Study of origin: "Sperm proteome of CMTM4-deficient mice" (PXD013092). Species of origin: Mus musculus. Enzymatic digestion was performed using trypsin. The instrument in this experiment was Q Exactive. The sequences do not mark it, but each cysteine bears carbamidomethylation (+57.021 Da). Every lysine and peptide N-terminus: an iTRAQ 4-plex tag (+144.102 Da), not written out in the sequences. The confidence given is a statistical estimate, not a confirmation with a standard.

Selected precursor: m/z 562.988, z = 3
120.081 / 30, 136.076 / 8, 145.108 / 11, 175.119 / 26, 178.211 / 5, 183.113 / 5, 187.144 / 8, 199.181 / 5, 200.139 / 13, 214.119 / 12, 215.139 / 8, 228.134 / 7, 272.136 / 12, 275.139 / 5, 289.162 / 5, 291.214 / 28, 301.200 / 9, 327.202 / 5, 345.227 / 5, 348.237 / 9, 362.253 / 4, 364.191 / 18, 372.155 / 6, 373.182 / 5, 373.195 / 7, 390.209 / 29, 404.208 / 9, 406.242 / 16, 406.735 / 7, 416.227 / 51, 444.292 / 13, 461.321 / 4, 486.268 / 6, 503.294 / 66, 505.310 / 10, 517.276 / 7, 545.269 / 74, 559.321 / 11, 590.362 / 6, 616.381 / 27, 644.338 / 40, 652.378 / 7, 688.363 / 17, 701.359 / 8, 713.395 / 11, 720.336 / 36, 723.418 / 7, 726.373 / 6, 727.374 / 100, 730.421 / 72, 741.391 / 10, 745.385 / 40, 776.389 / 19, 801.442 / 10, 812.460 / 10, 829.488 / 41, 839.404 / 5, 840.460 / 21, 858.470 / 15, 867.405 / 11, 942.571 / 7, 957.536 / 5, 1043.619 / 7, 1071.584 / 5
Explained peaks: 145.108 is tag ion | 175.119 is y1 | 187.144 is internal TI-CO | 200.139 is internal NI-CO | 214.119 is internal VN | 215.139 is internal TI | 228.134 is internal NI | 272.136 is y2-NH3 | 289.162 is y2 | 301.200 is b2 | 327.202 is internal IVN | 373.182 is y3-NH3 | 390.209 is y3 | 406.242 is y7-H2O²⁺ | 406.735 is y7-NH3²⁺ | 416.227 is b3 | 486.268 is y4-NH3 | 503.294 is y4 | 517.276 is a4 | 545.269 is b4 | 616.381 is y5 | 644.338 is b5 | 713.395 is y6-NH3 | 727.374 is b6-H2O | 730.421 is y6 | 745.385 is b6 | 812.460 is y7-NH3 | 829.488 is y7 | 840.460 is b7-H2O | 858.470 is b7 | 942.571 is y8 | 957.536 is b8 | 1043.619 is y9 | 1071.584 is b9
Best match: GVDEVTIVNILTNR, high
Modifications: only the fixed ones
Theoretical neutral mass: 1685.9434 Da
Intensity explained: 70%
Protein: Annexin A2 (Anxa2, P07356)
Neutral mass: 1685.942 Da